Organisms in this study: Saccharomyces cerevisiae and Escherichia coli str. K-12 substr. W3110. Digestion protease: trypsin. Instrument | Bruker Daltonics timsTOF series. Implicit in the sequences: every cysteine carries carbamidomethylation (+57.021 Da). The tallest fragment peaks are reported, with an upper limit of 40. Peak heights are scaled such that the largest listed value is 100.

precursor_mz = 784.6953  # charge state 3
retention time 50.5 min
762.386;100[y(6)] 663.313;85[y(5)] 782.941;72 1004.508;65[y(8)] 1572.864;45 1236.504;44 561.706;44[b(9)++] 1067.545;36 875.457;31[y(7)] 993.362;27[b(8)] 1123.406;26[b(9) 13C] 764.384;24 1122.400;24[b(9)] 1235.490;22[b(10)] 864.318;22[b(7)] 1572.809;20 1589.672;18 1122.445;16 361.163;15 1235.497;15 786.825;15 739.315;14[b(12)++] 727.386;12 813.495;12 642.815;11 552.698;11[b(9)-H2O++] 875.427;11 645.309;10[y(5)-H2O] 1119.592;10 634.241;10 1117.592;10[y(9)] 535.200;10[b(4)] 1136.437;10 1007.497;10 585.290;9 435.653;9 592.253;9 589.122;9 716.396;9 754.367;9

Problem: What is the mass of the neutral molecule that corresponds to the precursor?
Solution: Taking the proton mass 1.00728 off the m/z and then multiplying by 3 gives 2351.064 Da.

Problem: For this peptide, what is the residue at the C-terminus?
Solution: It is arginine (R).

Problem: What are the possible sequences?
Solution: KCDMVDDEELLELVEMEVR
P(correct): 99%

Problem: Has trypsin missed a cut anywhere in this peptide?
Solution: No cut occurred after K1, so the count is 1.

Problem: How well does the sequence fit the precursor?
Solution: Calculation gives m/z 784.6971, hence an error of -2.3 ppm.

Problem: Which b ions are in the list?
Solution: b4, b7, b8, b9, b10 and b12.